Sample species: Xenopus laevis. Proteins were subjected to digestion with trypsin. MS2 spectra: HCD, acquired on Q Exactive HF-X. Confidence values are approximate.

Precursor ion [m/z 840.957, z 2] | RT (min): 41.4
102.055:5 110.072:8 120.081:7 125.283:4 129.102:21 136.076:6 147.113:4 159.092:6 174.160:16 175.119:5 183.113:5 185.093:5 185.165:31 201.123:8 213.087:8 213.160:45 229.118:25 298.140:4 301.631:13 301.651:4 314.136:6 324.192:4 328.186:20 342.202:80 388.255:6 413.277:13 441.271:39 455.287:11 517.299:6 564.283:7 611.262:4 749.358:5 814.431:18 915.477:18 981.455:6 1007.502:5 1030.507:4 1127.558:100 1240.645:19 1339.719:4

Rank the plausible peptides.
1. IVEVLPDTPAEEAGLK: 99%

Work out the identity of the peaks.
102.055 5 immonium E
110.072 8 ?
120.081 7 ?
125.283 4 ?
129.102 21 y1-H2O
136.076 6 ?
147.113 4 y1
159.092 6 ?
174.160 16 ?
175.119 5 ?
183.113 5 ?
185.093 5 PD-CO internal
185.165 31 a2
201.123 8 VE-CO internal
213.087 8 PD internal
213.160 45 b2
229.118 25 VE internal
298.140 4 PAE internal
301.631 13 ?
301.651 4 ?
314.136 6 PDT internal
324.192 4 b3-H2O
328.186 20 VEV internal
342.202 80 b3
388.255 6 y4
413.277 13 a4
441.271 39 b4
455.287 11 ?
517.299 6 y5
564.283 7 y11++
611.262 4 ?
749.358 5 ?
814.431 18 y8
915.477 18 y9
981.455 6 ?
1007.502 5 ?
1030.507 4 y10
1127.558 100 y11
1240.645 19 y12
1339.719 4 y13

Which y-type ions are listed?
y1, y4, y5, y8, y9, y10, y11, y12 and y13.

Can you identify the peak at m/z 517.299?
At m/z 517.299 the ion is y5, which denotes the last 5 residues (EAGLK), charge 1+.

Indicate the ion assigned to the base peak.
mz=1127.558; ion=y11; description=the last 11 residues (PDTPAEEAGLK), charge 1+